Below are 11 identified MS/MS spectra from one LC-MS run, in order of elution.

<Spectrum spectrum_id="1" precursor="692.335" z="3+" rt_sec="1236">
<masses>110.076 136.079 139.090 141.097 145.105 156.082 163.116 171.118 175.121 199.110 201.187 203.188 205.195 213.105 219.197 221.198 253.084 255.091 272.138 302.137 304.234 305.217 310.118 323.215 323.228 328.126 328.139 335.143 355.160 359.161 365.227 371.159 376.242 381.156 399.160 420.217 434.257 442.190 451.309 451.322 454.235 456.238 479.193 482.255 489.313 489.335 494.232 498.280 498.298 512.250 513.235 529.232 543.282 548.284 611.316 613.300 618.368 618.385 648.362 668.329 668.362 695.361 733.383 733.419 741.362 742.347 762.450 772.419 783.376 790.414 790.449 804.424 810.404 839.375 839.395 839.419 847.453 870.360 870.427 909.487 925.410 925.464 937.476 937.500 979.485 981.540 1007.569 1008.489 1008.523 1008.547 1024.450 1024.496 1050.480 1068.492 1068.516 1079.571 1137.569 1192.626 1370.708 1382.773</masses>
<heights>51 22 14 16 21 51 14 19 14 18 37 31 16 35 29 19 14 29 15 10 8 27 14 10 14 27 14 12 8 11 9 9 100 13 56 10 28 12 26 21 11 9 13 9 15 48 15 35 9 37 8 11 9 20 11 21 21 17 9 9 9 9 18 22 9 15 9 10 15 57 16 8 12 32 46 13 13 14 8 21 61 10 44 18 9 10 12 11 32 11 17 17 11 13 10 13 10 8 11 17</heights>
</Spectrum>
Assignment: (+304.21)-ENFDDVLVPEDHVSR (prob. 0.90)
Peak identities: [(925.410, "b5"), (839.395, "y7"), (498.280, "y4"), (434.257, "b1"), (613.300, "y5"), (1024.496, "b6"), (742.347, "y6"), (175.121, "y1"), (810.404, "b4"), (1137.569, "b7"), (695.361, "b3")]

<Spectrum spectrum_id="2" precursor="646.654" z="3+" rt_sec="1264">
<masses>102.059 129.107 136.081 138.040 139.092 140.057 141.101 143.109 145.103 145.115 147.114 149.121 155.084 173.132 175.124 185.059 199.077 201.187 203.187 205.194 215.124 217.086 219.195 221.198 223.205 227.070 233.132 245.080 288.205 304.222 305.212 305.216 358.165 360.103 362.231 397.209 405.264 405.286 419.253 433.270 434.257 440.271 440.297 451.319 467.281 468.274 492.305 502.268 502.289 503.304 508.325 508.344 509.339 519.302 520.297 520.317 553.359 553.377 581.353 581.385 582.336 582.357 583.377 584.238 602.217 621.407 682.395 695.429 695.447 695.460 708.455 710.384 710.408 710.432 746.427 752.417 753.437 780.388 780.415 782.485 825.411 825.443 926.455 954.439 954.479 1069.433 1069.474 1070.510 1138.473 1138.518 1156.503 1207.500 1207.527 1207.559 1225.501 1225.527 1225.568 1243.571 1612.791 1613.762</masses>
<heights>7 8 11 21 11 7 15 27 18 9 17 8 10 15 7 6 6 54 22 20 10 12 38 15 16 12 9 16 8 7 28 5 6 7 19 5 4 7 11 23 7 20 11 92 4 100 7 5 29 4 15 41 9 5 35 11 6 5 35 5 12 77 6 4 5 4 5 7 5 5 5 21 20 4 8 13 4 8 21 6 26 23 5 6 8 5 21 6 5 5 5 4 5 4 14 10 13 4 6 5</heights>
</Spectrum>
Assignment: (+304.21)-YLEDEDSSLMK(+304.21) (prob. 0.99)
Peak identities: [(468.274, "b1"), (451.319, "y1"), (582.357, "y2"), (581.353, "b2"), (825.443, "b4"), (710.408, "b3"), (1225.568, "b8-H2O"), (954.479, "b5"), (360.103, "internal DED"), (358.165, "internal LED"), (553.359, "a2"), (782.485, "y4"), (305.216, "tag ion"), (695.447, "y3"), (682.395, "a3"), (1138.518, "b7-H2O"), (1243.571, "b8")]

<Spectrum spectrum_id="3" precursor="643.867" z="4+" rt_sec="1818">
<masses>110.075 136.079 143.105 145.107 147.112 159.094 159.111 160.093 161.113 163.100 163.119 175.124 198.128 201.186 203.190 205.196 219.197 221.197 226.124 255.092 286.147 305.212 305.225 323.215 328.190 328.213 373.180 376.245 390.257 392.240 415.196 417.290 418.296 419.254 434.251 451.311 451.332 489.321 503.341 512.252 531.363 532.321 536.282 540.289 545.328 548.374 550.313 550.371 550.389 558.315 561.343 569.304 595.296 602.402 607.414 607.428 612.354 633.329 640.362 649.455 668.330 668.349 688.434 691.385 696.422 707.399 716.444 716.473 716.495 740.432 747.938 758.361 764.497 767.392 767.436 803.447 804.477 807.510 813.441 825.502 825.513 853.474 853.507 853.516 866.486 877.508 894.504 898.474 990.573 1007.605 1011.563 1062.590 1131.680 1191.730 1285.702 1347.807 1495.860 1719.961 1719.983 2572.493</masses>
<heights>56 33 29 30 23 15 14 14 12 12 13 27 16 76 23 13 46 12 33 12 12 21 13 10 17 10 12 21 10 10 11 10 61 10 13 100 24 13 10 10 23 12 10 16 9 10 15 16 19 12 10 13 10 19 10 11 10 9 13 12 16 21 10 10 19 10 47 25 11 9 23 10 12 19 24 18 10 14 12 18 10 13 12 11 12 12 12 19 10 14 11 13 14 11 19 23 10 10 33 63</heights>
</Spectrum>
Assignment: (+304.21)-LLANHPQFGVALLTADRK(+304.21) (prob. 0.99)
Peak identities: [(451.311, "y1"), (2572.493, "precursor"), (418.296, "b1"), (1719.983, "y13"), (716.473, "b4"), (747.938, "y11 2+"), (1347.807, "y10"), (305.212, "tag ion"), (602.402, "b3"), (803.447, "y12-NH3 2+"), (1007.605, "y6"), (877.508, "y5-NH3"), (1191.730, "y8"), (853.516, "b5"), (825.513, "a5"), (990.573, "y6-NH3"), (607.414, "y2"), (691.385, "b10 2+")]

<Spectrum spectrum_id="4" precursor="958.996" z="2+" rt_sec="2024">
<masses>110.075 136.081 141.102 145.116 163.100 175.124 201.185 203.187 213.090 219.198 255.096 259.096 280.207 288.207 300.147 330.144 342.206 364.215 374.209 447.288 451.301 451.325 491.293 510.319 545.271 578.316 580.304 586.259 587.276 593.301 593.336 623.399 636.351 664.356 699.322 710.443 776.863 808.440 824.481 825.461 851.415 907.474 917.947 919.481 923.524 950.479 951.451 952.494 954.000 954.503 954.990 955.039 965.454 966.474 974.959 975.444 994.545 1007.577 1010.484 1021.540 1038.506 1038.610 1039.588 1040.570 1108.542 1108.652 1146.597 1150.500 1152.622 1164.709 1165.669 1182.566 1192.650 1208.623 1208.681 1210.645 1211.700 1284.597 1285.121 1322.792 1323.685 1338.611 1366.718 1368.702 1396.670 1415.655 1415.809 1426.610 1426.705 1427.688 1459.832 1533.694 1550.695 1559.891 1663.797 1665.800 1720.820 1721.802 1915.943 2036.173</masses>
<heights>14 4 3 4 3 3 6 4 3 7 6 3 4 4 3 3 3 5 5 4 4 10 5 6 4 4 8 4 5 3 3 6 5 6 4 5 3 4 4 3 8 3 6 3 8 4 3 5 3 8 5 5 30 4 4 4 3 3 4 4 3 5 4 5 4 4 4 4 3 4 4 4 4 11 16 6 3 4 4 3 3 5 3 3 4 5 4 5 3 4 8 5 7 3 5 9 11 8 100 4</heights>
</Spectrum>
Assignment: (+304.21)-WSAC(+57.02)SNVLDYELR (prob. 0.90)
Peak identities: [(580.304, "y4"), (491.293, "b1"), (1021.540, "y8"), (1108.542, "y9"), (950.479, "precursor-NH3 2+"), (288.207, "y2"), (1010.484, "b6"), (578.316, "b2"), (907.474, "y7")]

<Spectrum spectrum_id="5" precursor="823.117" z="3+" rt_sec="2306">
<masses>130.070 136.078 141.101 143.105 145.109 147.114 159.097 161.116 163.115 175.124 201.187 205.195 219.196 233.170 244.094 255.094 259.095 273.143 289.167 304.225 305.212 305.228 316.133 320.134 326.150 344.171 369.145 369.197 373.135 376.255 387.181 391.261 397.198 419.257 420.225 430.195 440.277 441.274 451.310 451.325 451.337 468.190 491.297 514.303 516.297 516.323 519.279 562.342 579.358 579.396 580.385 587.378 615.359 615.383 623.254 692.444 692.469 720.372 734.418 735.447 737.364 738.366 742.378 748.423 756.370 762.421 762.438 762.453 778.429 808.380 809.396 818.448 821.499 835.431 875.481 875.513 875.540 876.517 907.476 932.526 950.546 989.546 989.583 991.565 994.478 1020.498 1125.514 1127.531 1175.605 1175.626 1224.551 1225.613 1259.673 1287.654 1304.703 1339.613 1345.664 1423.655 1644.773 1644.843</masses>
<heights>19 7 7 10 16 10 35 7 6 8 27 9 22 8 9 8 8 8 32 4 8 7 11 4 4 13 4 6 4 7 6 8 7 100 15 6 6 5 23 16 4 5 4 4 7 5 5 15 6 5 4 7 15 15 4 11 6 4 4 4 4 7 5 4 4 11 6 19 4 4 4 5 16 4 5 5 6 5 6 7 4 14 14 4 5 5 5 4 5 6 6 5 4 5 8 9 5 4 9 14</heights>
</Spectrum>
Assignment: (+304.21)-NPVFLNWEVNEELQK(+304.21) (prob. 0.99)
Peak identities: [(419.257, "b1"), (821.499, "y4"), (451.325, "y1"), (562.342, "y2-NH3"), (615.383, "b3"), (989.583, "b6"), (1304.703, "b8"), (391.261, "a1"), (587.378, "a3"), (932.526, "y5-H2O"), (762.438, "b4"), (692.469, "y3"), (875.540, "b5"), (516.323, "b2"), (1287.654, "b8-NH3"), (950.546, "y5")]

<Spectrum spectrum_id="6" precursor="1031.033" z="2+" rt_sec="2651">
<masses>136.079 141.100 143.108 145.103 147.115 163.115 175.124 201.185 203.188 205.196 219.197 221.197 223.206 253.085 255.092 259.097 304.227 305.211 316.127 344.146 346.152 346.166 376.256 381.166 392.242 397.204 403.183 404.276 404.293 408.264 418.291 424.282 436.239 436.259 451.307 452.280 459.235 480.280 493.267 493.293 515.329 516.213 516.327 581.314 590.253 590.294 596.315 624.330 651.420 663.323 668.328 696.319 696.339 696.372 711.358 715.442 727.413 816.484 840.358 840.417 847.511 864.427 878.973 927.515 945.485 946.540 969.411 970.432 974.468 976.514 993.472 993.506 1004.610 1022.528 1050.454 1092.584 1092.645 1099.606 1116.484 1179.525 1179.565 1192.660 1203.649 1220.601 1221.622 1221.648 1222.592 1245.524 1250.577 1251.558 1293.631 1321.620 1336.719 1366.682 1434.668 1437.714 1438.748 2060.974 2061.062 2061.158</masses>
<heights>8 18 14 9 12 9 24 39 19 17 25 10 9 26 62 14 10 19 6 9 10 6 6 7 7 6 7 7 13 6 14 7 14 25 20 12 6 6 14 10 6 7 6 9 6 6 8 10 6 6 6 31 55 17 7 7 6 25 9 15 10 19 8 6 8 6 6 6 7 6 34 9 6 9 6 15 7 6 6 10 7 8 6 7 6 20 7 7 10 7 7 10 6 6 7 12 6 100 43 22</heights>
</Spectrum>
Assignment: (+304.21)-MGMTDEFETSLQVLR (prob. 0.90)
Peak identities: [(436.259, "b1"), (816.484, "y7"), (1221.648, "y10"), (305.211, "tag ion"), (1092.584, "y9"), (493.267, "b2"), (1437.714, "y12"), (596.315, "a3"), (715.442, "y6"), (1245.524, "b8"), (1116.484, "b7"), (1203.649, "y10-H2O"), (969.411, "b6"), (927.515, "y8-H2O"), (408.264, "a1"), (515.329, "y4")]

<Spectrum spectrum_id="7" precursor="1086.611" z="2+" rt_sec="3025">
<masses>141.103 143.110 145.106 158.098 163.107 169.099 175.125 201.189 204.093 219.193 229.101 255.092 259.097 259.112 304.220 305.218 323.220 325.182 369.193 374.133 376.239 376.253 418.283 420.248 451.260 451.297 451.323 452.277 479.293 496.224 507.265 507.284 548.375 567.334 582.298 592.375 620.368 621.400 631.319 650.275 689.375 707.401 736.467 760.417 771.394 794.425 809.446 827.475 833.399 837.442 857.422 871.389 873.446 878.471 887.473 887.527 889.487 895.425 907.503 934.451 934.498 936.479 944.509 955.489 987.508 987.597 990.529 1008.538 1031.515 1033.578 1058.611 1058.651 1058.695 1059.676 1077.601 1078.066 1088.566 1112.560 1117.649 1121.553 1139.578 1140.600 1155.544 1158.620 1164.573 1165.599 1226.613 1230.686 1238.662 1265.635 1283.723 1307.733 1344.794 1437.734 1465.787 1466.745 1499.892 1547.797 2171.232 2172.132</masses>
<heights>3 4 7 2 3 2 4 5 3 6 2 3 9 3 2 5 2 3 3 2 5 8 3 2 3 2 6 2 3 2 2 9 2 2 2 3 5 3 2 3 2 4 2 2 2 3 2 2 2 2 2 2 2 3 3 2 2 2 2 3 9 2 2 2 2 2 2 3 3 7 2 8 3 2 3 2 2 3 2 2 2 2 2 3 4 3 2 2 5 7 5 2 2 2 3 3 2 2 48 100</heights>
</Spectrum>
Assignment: (+304.21)-AMISSLTMVPTIGDIYR (prob. 0.99)
Peak identities: [(934.498, "y8"), (507.284, "b2"), (376.253, "b1"), (1265.635, "y11"), (1033.578, "y9"), (620.368, "b3"), (1238.662, "b9"), (707.401, "b4"), (794.425, "b5"), (1077.601, "precursor-H2O 2+"), (592.375, "a3"), (451.260, "y3"), (1465.787, "y13"), (479.293, "a2"), (837.442, "y7"), (889.487, "b6-H2O"), (1078.066, "precursor-NH3 2+"), (907.503, "b6")]

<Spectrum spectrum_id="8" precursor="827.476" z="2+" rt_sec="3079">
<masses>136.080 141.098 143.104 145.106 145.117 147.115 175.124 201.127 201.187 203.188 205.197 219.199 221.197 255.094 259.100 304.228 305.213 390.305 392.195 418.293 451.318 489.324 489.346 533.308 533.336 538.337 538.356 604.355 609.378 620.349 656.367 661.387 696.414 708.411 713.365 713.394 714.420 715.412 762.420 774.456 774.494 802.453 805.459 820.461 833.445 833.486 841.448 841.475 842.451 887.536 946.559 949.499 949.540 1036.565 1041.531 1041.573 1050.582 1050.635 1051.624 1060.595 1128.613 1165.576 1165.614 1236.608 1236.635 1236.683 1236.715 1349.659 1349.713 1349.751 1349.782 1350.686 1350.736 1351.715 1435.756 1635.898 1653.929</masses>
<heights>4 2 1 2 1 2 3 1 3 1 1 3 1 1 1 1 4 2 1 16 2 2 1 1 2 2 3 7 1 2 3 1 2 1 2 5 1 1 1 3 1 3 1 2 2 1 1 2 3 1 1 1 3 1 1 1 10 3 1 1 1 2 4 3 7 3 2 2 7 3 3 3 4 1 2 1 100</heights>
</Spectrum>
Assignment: (+304.21)-LADTGAIVSLFSR (prob. 0.99)
Peak identities: [(1653.929, "precursor"), (418.293, "b1"), (1050.582, "y10"), (1236.635, "y12"), (604.355, "b3"), (305.213, "tag ion"), (1165.614, "y11"), (949.540, "y9"), (489.324, "b2"), (833.445, "b6"), (390.305, "a1"), (392.195, "y3-NH3"), (946.559, "b7"), (708.411, "y6"), (762.420, "b5")]

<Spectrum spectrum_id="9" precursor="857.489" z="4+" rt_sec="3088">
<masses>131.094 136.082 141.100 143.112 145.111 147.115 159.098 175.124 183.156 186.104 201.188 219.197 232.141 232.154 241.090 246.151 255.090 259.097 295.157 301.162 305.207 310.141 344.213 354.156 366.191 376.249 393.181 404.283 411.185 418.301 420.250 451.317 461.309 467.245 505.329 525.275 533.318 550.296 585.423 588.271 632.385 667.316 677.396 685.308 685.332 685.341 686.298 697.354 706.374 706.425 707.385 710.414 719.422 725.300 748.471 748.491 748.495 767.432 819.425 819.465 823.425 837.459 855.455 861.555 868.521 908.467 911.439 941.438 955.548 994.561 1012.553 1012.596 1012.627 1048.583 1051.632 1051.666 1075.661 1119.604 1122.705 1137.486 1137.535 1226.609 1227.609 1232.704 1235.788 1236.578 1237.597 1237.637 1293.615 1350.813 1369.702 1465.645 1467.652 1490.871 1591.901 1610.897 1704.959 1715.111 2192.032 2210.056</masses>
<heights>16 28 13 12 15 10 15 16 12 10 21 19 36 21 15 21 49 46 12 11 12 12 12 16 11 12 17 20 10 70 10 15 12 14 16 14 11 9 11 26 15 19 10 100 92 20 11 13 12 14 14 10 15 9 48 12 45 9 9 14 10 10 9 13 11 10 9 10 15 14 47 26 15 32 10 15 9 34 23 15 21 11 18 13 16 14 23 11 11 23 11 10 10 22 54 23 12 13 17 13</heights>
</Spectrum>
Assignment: (+304.21)-LNLHGIVAIDSATLLEEEEVDIPISK(+304.21) (prob. 0.90)
Peak identities: [(418.301, "b1"), (1591.901, "b13-H2O"), (1350.813, "b10"), (1122.705, "b8"), (1490.871, "b12-H2O"), (1235.788, "b9"), (1051.666, "b7"), (451.317, "y1"), (719.422, "b11 2+"), (861.555, "y5"), (1704.959, "y12"), (748.491, "y4"), (420.250, "b5 2+"), (710.414, "b11-H2O 2+"), (1075.661, "y7")]

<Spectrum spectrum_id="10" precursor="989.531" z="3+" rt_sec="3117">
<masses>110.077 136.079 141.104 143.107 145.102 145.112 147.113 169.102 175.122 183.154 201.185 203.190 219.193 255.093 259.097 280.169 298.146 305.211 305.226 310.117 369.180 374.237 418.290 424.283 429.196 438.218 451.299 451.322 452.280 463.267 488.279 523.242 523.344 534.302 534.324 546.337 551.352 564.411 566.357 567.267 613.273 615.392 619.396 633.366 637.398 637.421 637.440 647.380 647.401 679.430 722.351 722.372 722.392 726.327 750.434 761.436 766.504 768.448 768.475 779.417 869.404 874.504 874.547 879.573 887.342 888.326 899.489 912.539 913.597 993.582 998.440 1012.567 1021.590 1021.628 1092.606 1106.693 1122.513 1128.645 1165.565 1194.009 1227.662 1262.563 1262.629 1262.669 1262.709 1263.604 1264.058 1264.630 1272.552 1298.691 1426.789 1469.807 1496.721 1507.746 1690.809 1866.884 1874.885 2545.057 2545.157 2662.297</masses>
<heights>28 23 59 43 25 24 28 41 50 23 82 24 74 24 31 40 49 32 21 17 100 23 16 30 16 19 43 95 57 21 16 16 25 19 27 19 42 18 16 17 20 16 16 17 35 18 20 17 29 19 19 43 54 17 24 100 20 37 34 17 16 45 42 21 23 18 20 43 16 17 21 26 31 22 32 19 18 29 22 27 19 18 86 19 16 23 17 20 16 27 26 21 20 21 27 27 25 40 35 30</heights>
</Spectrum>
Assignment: (+304.21)-SAALNLFAPSHGSFPSLQDAYEALR (prob. 0.99)
Peak identities: [(761.436, "b5"), (1262.629, "y11"), (722.392, "y6"), (175.122, "y1"), (874.547, "b6"), (305.211, "tag ion"), (1021.590, "b7"), (2662.297, "b23-NH3"), (647.401, "b4"), (534.324, "b3"), (1690.809, "y15"), (1874.885, "y17"), (1165.565, "y10"), (1496.721, "y13"), (779.417, "b13 2+"), (488.279, "y4")]

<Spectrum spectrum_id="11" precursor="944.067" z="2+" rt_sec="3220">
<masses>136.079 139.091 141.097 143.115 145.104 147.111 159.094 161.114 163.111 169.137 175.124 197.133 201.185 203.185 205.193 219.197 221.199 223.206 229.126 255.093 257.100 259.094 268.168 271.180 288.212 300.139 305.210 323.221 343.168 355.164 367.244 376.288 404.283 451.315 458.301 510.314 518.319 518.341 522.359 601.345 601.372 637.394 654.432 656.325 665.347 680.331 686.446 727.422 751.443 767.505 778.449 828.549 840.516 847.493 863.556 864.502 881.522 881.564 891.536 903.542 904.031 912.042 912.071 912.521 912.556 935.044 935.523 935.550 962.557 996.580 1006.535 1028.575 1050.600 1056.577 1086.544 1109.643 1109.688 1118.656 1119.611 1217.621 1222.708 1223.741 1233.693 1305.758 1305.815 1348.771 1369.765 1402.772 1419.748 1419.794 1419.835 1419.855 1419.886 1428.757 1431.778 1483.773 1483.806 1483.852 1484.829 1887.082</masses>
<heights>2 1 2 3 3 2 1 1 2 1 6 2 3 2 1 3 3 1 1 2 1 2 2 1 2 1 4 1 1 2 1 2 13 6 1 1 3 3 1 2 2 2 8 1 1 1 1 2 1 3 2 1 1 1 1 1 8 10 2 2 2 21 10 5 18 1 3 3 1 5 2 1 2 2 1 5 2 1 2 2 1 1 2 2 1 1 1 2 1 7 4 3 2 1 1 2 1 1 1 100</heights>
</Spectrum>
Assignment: (+304.21)-VNM(+15.99)ILDNLPVAVLR (prob. 0.99)
Peak identities: [(404.283, "b1"), (881.564, "y8"), (654.432, "y6"), (996.580, "y9"), (1419.835, "y13-CH4SO"), (935.550, "precursor-NH3 2+"), (518.319, "b2"), (767.505, "y7"), (1006.535, "b6"), (891.536, "b5"), (376.288, "a1"), (1109.688, "y10"), (1233.693, "b8"), (637.394, "y6-NH3"), (778.449, "b4"), (935.044, "precursor-H2O 2+"), (1483.806, "b11-NH3"), (1483.852, "y13"), (458.301, "y4"), (271.180, "y2-NH3"), (665.347, "b3"), (1369.765, "y12")]

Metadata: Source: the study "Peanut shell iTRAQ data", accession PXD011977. Derived from Arachis hypogaea. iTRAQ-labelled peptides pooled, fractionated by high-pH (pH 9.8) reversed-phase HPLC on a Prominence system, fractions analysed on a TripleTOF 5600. Conditions of this sample: run type: fraction series; material: shell; extract: high-pH reversed-phase peptide fraction; itraq channels: mixed treatment conditions. Digest: trypsin. MS/MS acquired on TripleTOF 5600.